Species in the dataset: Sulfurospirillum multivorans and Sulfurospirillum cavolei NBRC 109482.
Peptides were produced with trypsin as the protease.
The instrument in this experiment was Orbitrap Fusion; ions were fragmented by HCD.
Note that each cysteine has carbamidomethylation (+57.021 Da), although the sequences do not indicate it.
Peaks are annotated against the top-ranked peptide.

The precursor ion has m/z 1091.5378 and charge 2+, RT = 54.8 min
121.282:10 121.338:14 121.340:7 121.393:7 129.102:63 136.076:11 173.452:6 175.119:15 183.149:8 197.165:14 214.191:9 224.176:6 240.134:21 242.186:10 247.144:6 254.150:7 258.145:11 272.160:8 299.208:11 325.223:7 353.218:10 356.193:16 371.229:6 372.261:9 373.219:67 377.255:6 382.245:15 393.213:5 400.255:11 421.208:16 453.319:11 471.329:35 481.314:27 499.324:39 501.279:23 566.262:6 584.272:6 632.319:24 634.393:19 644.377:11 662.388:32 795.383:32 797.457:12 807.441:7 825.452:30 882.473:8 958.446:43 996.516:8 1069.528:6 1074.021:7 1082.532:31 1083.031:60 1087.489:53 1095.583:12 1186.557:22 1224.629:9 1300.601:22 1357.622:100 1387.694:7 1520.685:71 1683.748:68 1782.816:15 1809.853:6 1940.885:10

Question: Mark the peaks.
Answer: y1 +R (175.119), y3 +PT (373.219), y4 +Q (501.279), y5 +M (632.319), y6 +Y (795.383), y7 +Y (958.446), y8 +E (1087.489), y9 +V (1186.557), y10 +N (1300.601), y11 +G (1357.622), y12 +Y (1520.685), y13 +Y (1683.748), y14 +V (1782.816), y16 +GT (1940.885), b2 +KI (242.186), b3 +G (299.208), b4 +T (400.255), b5 +V (499.324), b6 +Y (662.388), b7 +Y (825.452), b8 +G (882.473), b9 +N (996.516), b10 +V (1095.583), b11 +E (1224.629), b12 +Y (1387.694), b15 +YMQ (1809.853), y3-NH3 (356.193), b2-H2O (224.176), b4-H2O (382.245), b5-H2O (481.314), b6-H2O (644.377), b7-H2O (807.441), a2 (214.191), a4 (372.261), a5 (471.329), a6 (634.393), a7 (797.457), prec-H2O 2+ (1082.532), prec-NH3 2+ (1083.031), int(GTV-H2O) (240.134), int(IGT-H2O) (254.150), int(GTV) (258.145), int(IGT) (272.160), int(IGTV) (371.229), int(GTVY) (421.208), Y immonium (136.076)

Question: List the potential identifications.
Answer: KIGTVYYGNVEYYMQPTR
Certainty: 0.99